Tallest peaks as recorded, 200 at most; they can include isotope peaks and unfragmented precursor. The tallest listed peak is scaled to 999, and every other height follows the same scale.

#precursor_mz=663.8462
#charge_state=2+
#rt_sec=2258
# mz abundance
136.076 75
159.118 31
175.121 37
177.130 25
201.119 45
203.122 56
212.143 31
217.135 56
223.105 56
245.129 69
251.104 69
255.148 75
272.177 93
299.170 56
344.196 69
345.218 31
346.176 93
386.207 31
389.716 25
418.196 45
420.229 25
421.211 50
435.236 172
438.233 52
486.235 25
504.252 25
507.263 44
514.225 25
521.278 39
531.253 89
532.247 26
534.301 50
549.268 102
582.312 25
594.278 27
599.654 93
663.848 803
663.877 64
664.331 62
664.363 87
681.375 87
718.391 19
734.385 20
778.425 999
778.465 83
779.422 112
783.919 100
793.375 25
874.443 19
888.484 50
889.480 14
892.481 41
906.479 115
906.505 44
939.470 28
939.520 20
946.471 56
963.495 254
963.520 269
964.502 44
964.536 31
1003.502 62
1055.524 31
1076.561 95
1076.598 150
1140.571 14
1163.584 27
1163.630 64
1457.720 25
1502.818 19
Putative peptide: YSIGQPFVYPR (99%)
PTMs: none
Calculated mass: 1325.6768 Da
Explained intensity: 70%
Observed mass: 1325.678 Da
Order taken from the database: none
Ion assignments: 778.425 (y(6)+); 663.848 (precursor++); 963.495 (y(8)+); 435.236 (y(3)+); 1076.598 (y(9)+); 906.479 (y(7)+); 779.422 (y(6)+ iso1); 549.268 (b(5)+); 272.177 (y(2)+); 346.176 (b(3)-H2O+); 531.253 (b(5)-H2O+); 681.375 (y(5)+); 136.076 (imm Y); 255.148 (y(2)-NH3+); 245.129 (internal PF); 251.104 (b(2)+); 344.196 (internal PFV); 1163.630 (y(10)+); 217.135 (internal PF-CO); 223.105 (a(2)+); 299.170 (internal IGQ); 946.471 (y(8)-NH3+); 421.211 (b(4)+); 534.301 (y(4)+); 507.263 (internal PFVY); 964.502 (y(8)+ iso1); 175.121 (y(1)+); 386.207 (internal SIGQ); 1055.524 (b(9)+); 532.247 (b(5)-NH3+); 582.312 (y(10)++); 389.716 (y(6)++); 793.375 (b(7)+); 874.443 (b(8)-H2O+)

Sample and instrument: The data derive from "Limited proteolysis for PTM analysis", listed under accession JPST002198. The peptides result from digestion with trypsin. Spectra from TripleTOF 5600.